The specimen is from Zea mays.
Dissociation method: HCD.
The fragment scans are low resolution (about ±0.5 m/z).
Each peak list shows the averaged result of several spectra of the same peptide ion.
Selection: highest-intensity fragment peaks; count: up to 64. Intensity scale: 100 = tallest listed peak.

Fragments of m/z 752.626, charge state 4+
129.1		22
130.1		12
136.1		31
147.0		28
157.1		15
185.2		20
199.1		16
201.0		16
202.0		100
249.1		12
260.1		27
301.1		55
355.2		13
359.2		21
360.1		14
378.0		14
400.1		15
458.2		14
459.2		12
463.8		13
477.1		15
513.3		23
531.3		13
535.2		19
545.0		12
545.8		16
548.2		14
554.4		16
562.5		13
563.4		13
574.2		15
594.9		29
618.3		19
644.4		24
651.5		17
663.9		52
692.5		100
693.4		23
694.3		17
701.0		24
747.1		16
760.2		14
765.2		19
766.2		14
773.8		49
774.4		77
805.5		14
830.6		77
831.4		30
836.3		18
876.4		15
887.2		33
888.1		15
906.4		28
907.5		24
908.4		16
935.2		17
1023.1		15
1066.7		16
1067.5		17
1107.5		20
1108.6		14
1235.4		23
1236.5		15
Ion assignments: 147.0: y1, 260.1: y2, 359.2: y3, 458.2: y4, 906.4: y8, 663.9: y12²⁺, 692.5: y13²⁺, 773.8: y14²⁺, 830.6: y15²⁺, 887.2: y16²⁺, 1023.1: y19²⁺, 1066.7: y20²⁺, 202.0: b2, 301.1: b3, 400.1: b4, 876.4: b8, 1235.4: b12, 760.2: b7-NH3, 136.1: immonium Y, 1236.5: b12 isotope
Possible sequences:
  SNVVDDM[Oxidation]VSSNAILYGPGEHPDHVVVIK	99%
Modified residues: oxidation on M7; Formula: C131H207N35O44S; Bonds covered: 15 of 27; Order not fixed by the main ion series: S1-N2, D5-V8, S10-A12, P17-H20, P21-V24